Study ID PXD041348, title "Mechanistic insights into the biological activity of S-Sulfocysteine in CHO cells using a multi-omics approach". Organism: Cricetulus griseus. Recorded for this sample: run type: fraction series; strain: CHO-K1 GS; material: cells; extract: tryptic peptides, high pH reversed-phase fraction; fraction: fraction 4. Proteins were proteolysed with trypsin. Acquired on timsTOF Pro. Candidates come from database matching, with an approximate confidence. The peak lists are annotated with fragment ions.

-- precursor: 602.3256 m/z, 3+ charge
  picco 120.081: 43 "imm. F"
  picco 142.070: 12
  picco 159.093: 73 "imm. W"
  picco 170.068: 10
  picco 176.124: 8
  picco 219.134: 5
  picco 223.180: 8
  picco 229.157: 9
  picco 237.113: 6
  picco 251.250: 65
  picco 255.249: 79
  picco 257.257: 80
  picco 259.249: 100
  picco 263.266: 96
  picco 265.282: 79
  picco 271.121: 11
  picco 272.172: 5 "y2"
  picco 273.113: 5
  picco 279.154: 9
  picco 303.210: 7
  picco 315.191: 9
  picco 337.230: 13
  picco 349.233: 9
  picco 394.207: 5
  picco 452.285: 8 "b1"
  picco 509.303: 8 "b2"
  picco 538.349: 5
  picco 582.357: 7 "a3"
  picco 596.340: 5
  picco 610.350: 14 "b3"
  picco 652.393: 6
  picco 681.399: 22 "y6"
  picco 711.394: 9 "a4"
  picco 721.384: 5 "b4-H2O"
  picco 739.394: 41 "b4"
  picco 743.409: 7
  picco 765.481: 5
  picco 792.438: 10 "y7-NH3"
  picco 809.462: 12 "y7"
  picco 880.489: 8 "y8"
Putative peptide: (tmtpro)-FGTEWAQNT(-h2o)IVPR
ID confidence: probable
Competing matches: none
Chemical formula: C77[13C]7H126N20[15N]2O22
Theoretical neutral mass: 1803.9593 Da
Error: -2.4 ppm
Bonds covered: 8 of 12
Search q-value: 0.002
Protein: Protein phosphatase 2, regulatory subunit A, beta (Ppp2r1b, A0A8C2N0K7)
Residues: 456-468
Neutral mass: 1803.955 Da
Residues whose order the peaks leave open: N8-V11, P12-R13